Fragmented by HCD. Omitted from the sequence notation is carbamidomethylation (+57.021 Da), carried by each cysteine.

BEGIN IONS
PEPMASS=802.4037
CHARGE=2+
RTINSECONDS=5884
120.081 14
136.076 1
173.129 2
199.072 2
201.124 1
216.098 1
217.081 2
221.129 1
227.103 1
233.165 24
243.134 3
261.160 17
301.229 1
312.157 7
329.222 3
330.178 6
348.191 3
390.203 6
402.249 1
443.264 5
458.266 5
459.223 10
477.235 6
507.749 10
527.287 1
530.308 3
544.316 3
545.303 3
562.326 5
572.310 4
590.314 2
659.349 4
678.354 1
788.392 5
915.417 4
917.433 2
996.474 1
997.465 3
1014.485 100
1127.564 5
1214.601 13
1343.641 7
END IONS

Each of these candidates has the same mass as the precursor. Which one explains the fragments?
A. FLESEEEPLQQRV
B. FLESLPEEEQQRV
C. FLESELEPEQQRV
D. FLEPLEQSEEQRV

Option B: FLESLPEEEQQRV.

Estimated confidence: very strong
Labelled peaks: 402.249 -> y3, 530.308 -> y4, 659.349 -> y5, 788.392 -> y6, 917.433 -> y7, 459.223 -> y7^2, 1014.485 -> y8, 507.749 -> y8^2, 1127.564 -> y9, 1214.601 -> y10, 1343.641 -> y11, 261.160 -> b2, 390.203 -> b3, 477.235 -> b4, 590.314 -> b5, 996.474 -> y8-18, 997.465 -> y8-17, 572.310 -> b5-18, 233.165 -> a2, 562.326 -> a5, 173.129 -> internal-SL-28, 199.072 -> internal-ES-18, 201.124 -> internal-SL, 217.081 -> internal-ES, 227.103 -> internal-PE, 243.134 -> internal-LE, 120.081 -> immonium F